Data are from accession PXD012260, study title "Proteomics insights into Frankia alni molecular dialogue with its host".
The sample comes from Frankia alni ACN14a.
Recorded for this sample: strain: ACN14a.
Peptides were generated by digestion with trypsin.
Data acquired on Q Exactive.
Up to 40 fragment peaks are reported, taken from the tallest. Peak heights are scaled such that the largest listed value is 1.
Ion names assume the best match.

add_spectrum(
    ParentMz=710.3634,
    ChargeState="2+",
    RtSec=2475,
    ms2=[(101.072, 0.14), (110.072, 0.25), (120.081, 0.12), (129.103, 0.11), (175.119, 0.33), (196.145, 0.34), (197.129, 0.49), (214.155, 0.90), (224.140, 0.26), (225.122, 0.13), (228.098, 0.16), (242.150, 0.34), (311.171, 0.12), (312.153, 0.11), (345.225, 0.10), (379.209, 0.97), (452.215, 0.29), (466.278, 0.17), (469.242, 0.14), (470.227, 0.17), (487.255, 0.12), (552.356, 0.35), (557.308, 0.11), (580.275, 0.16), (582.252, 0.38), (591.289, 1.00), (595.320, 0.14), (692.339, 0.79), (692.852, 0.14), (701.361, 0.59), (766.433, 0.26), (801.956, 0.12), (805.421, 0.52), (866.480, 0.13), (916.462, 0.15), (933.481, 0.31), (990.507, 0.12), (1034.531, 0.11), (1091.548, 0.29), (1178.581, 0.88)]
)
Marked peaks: y1 175.119 | y3 379.209 | y5 591.289 | y6 692.339 | y7 805.421 | y8 933.481 | y9 1034.531 | y10 1091.548 | y11 1178.581 | b2 242.150 | b5 487.255 | y8-17 916.462 | b2-18 224.140 | b2-17 225.122 | b3-18 311.171 | b3-17 312.153 | b5-18 469.242 | b5-17 470.227 | a1 101.072 | a2 214.155 | precursor-18(2+) 701.361 | immonium F 120.081
Best match: QLSGTQLTPDGFR (0.99)
Formula: C61H98N18O21 | Mass error: -2.2 ppm | Explained intensity: 69% | Cleavages seen: 9 of 12 | Order not shown by the fragments: Q1-L2, P9-D10, G11-F12